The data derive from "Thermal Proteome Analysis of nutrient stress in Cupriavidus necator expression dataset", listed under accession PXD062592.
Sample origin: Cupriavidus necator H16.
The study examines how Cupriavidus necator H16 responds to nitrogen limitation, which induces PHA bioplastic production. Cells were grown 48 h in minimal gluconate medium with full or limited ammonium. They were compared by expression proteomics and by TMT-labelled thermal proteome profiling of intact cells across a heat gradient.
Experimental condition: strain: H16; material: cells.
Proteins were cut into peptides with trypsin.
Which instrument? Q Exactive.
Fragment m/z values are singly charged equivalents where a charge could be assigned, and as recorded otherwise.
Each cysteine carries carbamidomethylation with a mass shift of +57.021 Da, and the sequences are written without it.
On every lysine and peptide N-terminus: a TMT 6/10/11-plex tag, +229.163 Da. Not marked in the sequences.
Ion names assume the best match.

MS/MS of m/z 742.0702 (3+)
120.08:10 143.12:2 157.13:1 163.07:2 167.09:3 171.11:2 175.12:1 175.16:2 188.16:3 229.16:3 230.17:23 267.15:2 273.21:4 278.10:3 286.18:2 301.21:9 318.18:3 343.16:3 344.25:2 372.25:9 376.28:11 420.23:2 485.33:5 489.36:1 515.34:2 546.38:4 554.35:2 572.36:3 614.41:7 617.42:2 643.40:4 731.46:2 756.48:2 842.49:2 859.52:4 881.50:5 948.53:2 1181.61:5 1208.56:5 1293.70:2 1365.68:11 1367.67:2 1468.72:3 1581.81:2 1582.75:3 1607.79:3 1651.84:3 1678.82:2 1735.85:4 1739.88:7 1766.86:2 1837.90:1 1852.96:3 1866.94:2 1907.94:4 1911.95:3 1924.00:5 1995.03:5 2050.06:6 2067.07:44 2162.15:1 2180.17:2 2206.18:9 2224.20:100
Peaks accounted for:
m/z 376.28: y1 +K
m/z 489.36: y2 +I
m/z 546.38: y3 +G
m/z 617.42: y4 +A
m/z 731.46: y5 +N
m/z 859.52: y6 +Q
m/z 1181.61: y9 +NAD[Cation:Na]
m/z 1367.67: y11 +GE
m/z 1468.72: y12 +T
m/z 1581.81: y13 +L
m/z 1739.88: y15 +SA
m/z 1852.96: y16 +I
m/z 1924.00: y17 +A
m/z 301.21: b1 +A
m/z 372.25: b2 +A
m/z 485.33: b3 +I
m/z 572.36: b4 +S
m/z 643.40: b5 +A
m/z 756.48: b6 +L
m/z 1365.68: b12
m/z 1607.79: b14 +QN
m/z 1678.82: b15 +A
m/z 1735.85: b16 +G
m/z 842.49: y6-17
m/z 554.35: b4-18
m/z 273.21: a1
m/z 344.25: a2
m/z 2224.20: p
m/z 286.18: int ALT
m/z 230.17: tag ion
Likeliest peptide: AAISALTGENADQNAGIK with a sodium ion in place of a proton (+21.982 Da) (unlocalised)
Certainty: 0.90
Lower-ranked matches: n/a